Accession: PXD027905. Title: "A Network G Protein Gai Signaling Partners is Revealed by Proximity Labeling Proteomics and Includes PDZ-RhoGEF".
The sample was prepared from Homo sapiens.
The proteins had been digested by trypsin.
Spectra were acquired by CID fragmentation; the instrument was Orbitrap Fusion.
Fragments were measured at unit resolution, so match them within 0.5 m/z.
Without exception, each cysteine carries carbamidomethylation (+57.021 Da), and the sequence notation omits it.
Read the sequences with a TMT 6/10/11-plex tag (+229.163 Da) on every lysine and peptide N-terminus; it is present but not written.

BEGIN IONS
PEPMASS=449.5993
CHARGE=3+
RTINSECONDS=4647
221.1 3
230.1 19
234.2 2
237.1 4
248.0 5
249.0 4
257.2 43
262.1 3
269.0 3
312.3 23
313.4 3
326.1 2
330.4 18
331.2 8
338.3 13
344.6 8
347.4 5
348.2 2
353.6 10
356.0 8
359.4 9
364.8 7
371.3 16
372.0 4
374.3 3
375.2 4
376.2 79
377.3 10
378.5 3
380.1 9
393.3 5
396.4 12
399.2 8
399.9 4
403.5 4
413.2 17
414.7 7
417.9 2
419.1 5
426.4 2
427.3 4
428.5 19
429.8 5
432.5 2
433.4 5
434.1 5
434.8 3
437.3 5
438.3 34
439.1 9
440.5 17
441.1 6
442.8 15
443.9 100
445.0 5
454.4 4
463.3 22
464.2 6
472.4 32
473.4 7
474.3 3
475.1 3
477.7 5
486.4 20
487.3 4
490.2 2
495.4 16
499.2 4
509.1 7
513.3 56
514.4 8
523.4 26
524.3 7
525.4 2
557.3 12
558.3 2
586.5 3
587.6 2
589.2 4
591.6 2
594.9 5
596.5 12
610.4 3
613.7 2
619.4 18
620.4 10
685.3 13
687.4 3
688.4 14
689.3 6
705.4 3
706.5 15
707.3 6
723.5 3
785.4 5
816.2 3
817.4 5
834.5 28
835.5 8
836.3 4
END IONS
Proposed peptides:
1. ELFSQHK 0.99
PTMs: only the fixed ones
Chemical formula: C56[13C]8H101N13[15N]2O16
Error: +0.1 ppm
Matched intensity: 46%
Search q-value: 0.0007
Protein match: Schlafen family member 5 (SLFN5, Q08AF3)
Ions assigned: p-H2O+++ (443.9), y1 (376.2), y2 (513.3), y2++ (257.2), y5++ (438.3), b2 (472.4), b5 (834.5), b3 (619.4), b4 (706.5), b4-H2O (688.4), y1 iso1 (377.3), b4++ (353.6), b1 or y1-NH3 (359.4), y2 iso1 (514.4), b5 iso1 (835.5), b2 iso1 (473.4), b4-H2O iso1 (689.3), b4 iso1 (707.3)